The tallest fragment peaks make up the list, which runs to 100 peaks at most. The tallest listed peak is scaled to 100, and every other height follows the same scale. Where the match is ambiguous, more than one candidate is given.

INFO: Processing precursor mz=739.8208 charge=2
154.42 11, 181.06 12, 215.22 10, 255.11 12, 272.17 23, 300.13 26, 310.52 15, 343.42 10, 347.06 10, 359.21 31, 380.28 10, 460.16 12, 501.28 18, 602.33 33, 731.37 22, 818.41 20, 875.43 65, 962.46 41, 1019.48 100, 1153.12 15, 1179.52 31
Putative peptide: AGGNC(cam)GSGSETAASPR
ID confidence: 99%
Modified residues: carbamidomethylation on C5; Monoisotopic mass: 1477.6216 Da; Share of listed intensity explained: 80%; Bonds covered: 10 of 15; Precursor neutral mass: 1477.627 Da
Fragment annotation:
y2: 272.17
b4: 300.13
y3: 359.21
b5: 460.16
y5: 501.28
y6: 602.33
y7: 731.37
y8: 818.41
y9: 875.43
y10: 962.46
y11: 1019.48
y12: 1179.52

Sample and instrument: Sample species: Trichoplusia ni. Experimental condition: strain: High Five cells; material: purified recombinant human UBR4/KCMF1/CALM1 complex with copurified insect proteins; extract: HisTrap affinity and size-exclusion purification. The proteins were cleaved with trypsin. Which instrument and fragmentation? Orbitrap Exploris 480 and HCD.